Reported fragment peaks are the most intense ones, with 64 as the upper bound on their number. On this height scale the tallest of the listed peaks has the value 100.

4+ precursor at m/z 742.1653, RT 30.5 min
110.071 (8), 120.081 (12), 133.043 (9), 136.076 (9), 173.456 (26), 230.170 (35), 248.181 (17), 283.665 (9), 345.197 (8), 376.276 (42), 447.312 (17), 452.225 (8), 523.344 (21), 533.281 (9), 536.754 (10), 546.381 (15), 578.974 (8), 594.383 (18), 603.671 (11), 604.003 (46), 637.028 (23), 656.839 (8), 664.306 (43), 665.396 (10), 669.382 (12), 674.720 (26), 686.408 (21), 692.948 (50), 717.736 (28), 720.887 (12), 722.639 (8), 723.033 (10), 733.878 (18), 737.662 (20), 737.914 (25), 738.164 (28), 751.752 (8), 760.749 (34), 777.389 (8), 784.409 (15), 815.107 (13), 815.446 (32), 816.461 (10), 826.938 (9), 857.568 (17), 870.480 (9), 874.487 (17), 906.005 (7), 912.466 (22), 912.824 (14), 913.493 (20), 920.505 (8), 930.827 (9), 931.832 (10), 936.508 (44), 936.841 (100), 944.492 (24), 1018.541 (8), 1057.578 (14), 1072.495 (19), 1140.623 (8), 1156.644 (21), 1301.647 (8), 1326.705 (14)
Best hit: [TMT6plex]-DYGK[TMT6plex]ESQAK[TMT6plex]DVIEEYFK[TMT6plex]
Assignment confidence: confident
Mods: a TMT 6/10/11-plex tag on the N-terminus, a TMT 6/10/11-plex tag on K4, a TMT 6/10/11-plex tag on K9 and a TMT 6/10/11-plex tag on K17 | Molecular formula: C124[13C]16H217N25[15N]4O40 | Theoretical neutral mass: 2964.6256 Da | Intensity explained: 44% | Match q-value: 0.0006 | Protein's organism: Homo sapiens | Neutral mass: 2964.632 Da | Stretches of unproven order: Y2-D10
Interpreted peaks: 376.276 is y1, 523.344 is y2, 686.408 is y3, 815.446 is y4, 944.492 is y5, 1057.578 is y6, 1156.644 is y7, 874.487 is y16+++, 345.197 is b1, 604.003 is b10+++, 637.028 is b11+++, 674.720 is b12+++, 717.736 is b13+++, 1140.623 is b14++, 760.749 is b14+++, 815.107 is b15+++, 669.382 is y3-NH3, 906.005 is y11-NH3++, 737.662 is precursor-H2O++++, 737.914 is precursor-NH3++++, 120.081 is imm F, 136.076 is imm Y, 230.170 is whole tag, 738.164 is precursor-NH3++++ 13C

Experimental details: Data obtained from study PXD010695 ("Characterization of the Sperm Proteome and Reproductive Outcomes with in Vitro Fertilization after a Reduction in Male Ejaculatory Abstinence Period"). Sampled organism(s): Homo sapiens. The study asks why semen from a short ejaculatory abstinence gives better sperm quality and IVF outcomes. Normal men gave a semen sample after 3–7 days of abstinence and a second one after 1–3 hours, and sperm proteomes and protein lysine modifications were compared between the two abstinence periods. Recorded for this sample: material: sperm from semen; clinical group: normal. Proteolysis was carried out with trypsin. Spectra from Orbitrap Fusion, fragmentation method HCD.